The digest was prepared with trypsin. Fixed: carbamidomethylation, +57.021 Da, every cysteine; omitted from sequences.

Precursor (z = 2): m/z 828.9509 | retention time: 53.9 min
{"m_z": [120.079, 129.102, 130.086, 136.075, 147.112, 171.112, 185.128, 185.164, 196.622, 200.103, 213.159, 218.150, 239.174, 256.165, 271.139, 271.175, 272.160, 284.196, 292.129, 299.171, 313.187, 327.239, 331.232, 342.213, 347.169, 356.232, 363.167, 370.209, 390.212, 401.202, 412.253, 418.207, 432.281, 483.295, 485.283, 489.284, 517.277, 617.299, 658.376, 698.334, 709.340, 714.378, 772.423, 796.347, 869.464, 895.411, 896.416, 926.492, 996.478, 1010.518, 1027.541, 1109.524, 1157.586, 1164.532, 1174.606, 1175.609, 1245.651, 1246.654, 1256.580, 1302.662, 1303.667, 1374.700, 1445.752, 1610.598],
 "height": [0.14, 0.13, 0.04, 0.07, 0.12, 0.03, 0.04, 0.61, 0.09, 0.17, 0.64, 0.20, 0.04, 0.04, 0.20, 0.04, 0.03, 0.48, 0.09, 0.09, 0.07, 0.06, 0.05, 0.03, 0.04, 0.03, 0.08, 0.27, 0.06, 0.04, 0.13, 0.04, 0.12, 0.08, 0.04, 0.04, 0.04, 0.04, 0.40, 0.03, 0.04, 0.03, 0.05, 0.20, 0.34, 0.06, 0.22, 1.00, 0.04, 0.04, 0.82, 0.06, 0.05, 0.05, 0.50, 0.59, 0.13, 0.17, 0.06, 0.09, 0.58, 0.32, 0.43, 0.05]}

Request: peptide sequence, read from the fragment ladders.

Converting the precursor at m/z 828.9509 (2+) to neutral mass gives 1655.887 Da.

y ions in order from the C-terminus, measured from water plus a proton (19.018):
y1 147.112: +128.094 = K
y2 218.150: +71.038 = A
y3 331.232: +113.082 = L/I
y4 432.281: +101.049 = T
y6 658.376: +226.095 = tentatively E + P, order unknown
y7 772.423: +114.047 = N
y8 869.464: +97.041 = P
y9 926.492: +57.028 = G
y10 1027.541: +101.049 = T
y11 1174.606: +147.065 = F
y12 1245.651: +71.045 = A
y13 1302.662: +57.011 = G
Subtracting the last y ion from MH+: 354.23 = residues not identified by this step

Reading the b ions from the N-terminus, with a proton (1.007) as the start:
b2 213.159: +212.152 = tentatively L/I + V, order unknown
b3 284.196: +71.037 = A
b? 412.253: +128.057 = tentatively Q, or A + G, order unknown
b? 483.295: +71.042 = A

The complement of y 1302.662 lies 71.04 from b 284.196: A

Sequence with mass gaps: <212.152>AAGAFTGPN<226.095>TLAK. Any L could be I.

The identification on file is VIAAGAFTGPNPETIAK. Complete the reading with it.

212.152: VI, 212.152 by calculation
226.095: PE, 226.095 by calculation
Its calculated mass is 1655.888 Da, and the precursor gives 1655.887.

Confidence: confident, 99%
Peaks accounted for: y1 = 147.11, y2 = 218.15, y3 = 331.23, y4 = 432.28, y6 = 658.38, y7 = 772.42, y8 = 869.46, y9 = 926.49, y10 = 1027.54, y11 = 1174.61, y12 = 1245.65, y13 = 1302.66, b2 = 213.16, b3 = 284.20, b5 = 412.25, b6 = 483.30, y1-H2O = 129.10, y1-NH3 = 130.09, y10-NH3 = 1010.52, y11-NH3 = 1157.59, a2 = 185.16, int(IA) = 185.13, int(AAG) = 200.10, int(IAA) = 256.17, int(AAGA) = 271.14, int(IAAG) = 313.19, int(AGAF) = 347.17, immonium F = 120.08, y11 13C = 1175.61, y12 13C = 1246.65